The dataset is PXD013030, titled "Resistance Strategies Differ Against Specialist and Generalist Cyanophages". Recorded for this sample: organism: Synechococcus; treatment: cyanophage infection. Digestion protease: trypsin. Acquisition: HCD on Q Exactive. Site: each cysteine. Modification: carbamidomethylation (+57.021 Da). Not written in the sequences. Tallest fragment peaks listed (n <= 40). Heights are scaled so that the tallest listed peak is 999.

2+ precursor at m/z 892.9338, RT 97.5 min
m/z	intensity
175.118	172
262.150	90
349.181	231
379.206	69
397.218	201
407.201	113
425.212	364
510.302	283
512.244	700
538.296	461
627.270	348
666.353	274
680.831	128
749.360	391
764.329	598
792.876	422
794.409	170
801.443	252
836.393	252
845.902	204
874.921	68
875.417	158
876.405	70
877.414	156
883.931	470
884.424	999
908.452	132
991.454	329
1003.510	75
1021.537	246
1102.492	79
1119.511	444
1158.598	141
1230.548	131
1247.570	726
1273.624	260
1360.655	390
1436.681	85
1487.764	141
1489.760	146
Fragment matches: {"175.118": "y1", "262.150": "y2", "349.181": "y3", "379.206": "internal HLQ", "397.218": "a4", "407.201": "b4-H2O", "425.212": "b4", "510.302": "a5", "512.244": "y4", "538.296": "b5", "627.270": "y5", "666.353": "b6", "680.831": "y11++", "749.360": "y12++", "764.329": "y6", "792.876": "y13++", "794.409": "b7", "836.393": "y14++", "877.414": "y7", "883.931": "p-H2O++", "884.424": "p-NH3++", "908.452": "b8", "991.454": "y8", "1021.537": "b9", "1102.492": "y9-NH3", "1119.511": "y9", "1158.598": "b10", "1230.548": "y10-NH3", "1247.570": "y10", "1273.624": "b11", "1360.655": "y11", "1436.681": "b12"}
Top candidate: LSSHLQQNIHDYSSR - confident
Mods: none | Molecular formula: C75H117N25O26 | Error: -4.0 ppm | Measured neutral mass: 1783.853 Da | Residues the ladder does not order: none